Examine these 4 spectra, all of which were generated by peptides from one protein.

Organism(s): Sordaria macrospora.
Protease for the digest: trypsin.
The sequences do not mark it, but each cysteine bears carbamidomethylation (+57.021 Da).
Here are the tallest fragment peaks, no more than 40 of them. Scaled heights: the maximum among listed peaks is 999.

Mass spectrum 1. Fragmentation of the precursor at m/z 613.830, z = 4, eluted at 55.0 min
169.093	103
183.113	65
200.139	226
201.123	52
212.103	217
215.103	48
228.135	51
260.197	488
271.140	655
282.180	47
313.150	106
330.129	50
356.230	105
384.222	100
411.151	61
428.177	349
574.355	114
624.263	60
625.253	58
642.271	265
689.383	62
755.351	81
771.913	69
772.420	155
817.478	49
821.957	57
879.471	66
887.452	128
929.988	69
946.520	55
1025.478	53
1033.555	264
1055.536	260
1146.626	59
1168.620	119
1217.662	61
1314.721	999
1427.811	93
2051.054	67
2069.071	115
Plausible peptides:
- GVNLPNTDVDLPALSEKDKADLK, probability 99%
Assignments: 183.113 internal LS-H2O, 200.139 internal KA, 201.123 internal LS, 212.103 internal PN, 215.103 internal DV, 228.135 internal NL, 260.197 y2+, 271.140 b3+, 282.180 internal LPA, 313.150 internal PNT, 330.129 internal DVD, 356.230 a4+, 384.222 b4+, 428.177 internal PNTD, 574.355 y5+, 642.271 internal PNTDVD, 689.383 y6+, 771.913 y14++, 817.478 y7+, 946.520 y8+, 1025.478 b10+, 1033.555 y9+, 1146.626 y10+, 1217.662 y11+, 1314.721 y12+, 1427.811 y13+, 2051.054 y19-H2O+, 2069.071 y19+

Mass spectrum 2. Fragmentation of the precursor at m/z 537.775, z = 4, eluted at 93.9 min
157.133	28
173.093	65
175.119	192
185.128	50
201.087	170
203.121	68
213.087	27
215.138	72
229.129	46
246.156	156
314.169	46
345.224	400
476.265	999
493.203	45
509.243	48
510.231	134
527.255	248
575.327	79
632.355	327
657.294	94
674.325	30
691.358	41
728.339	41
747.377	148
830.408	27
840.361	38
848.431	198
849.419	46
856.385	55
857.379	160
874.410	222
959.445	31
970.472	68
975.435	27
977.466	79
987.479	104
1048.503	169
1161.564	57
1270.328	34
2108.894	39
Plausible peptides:
- QGLNNFAEILAETDGVMVAR, probability 99%
Assignments: 157.133 internal LA-CO, 173.093 internal AE-CO, 175.119 y1+, 185.128 internal LA, 201.087 internal AE, 229.129 y2-NH3+, 246.156 y2+, 314.169 internal AEI, 345.224 y3+, 476.265 y4+, 509.243 b5-H2O+, 510.231 b5-NH3+, 527.255 b5+, 575.327 y5+, 632.355 y6+, 657.294 b6-NH3+, 674.325 b6+, 728.339 b7-NH3+, 747.377 y7+, 830.408 y8-H2O+, 848.431 y8+, 856.385 b8-H2O+, 857.379 b8-NH3+, 874.410 b8+, 959.445 y9-H2O+, 970.472 b9-NH3+, 977.466 y9+, 987.479 b9+, 1048.503 y10+

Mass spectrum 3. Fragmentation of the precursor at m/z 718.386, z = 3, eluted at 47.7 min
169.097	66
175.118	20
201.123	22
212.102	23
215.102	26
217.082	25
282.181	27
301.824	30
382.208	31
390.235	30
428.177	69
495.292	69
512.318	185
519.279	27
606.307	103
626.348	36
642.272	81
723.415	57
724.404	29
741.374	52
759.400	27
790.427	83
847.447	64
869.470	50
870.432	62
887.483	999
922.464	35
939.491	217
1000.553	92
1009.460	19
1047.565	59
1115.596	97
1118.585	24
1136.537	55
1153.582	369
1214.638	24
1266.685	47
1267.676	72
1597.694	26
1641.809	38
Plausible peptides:
- KGVNLPNTDVDLPALSEKDK, probability 99%
Assignments: 169.097 b2-NH3+, 201.123 internal LS, 212.102 internal PN, 215.102 internal DV, 217.082 internal TD, 282.181 internal LPA, 382.208 b4-NH3+, 390.235 y3+, 428.177 internal PNTD, 495.292 b5-NH3+, 512.318 b5+, 519.279 y4+, 606.307 y5+, 626.348 internal PALSEK, 642.272 internal PNTDVD, 723.415 b7+, 790.427 y7+, 869.470 y8-H2O+, 887.483 y8+, 922.464 b9-NH3+, 939.491 b9+, 1115.596 y10+, 1153.582 b11+

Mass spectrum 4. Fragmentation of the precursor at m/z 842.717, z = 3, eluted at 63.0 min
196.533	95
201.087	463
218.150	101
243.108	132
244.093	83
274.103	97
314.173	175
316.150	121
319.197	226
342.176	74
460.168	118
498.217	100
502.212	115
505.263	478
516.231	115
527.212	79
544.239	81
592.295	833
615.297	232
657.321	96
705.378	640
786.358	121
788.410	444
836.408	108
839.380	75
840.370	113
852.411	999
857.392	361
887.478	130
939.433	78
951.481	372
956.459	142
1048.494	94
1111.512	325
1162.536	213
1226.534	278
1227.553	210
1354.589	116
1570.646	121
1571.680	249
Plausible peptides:
- AEISDVGNAVTDGADCVM(+15.99)LSGETAK, probability 99%
Assignments: 201.087 b2+, 218.150 y2+, 243.108 internal GNA, 244.093 internal DGA, 274.103 internal TDG, 314.173 b3+, 316.150 internal ISD, 319.197 y3+, 342.176 internal VGNA, 498.217 b5-H2O+, 505.263 y5+, 516.231 b5+, 592.295 y6+, 615.297 b6+, 705.378 y7+, 786.358 b8+, 788.410 y8-CH4SO+, 839.380 b9-H2O+, 840.370 b9-NH3+, 852.411 y8+, 857.392 b9+, 887.478 y9-CH4SO+, 939.433 b10-NH3+, 951.481 y9+, 956.459 b10+, 1111.512 y10+, 1162.536 y11-CH4SO+, 1226.534 y11+, 1354.589 y13+, 1570.646 y15+

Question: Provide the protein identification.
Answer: Pyruvate kinase (SMACR_04927, A0A8S8ZME6).

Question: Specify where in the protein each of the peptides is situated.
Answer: KGVNLPNTDVDLPALSEKDK (190-209), GVNLPNTDVDLPALSEKDKADLK (191-213), QGLNNFAEILAETDGVMVAR (258-277), AEISDVGNAVTDGADCVMLSGETAK (326-350).

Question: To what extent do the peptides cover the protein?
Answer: 13% of the protein: 69 of 527 residues.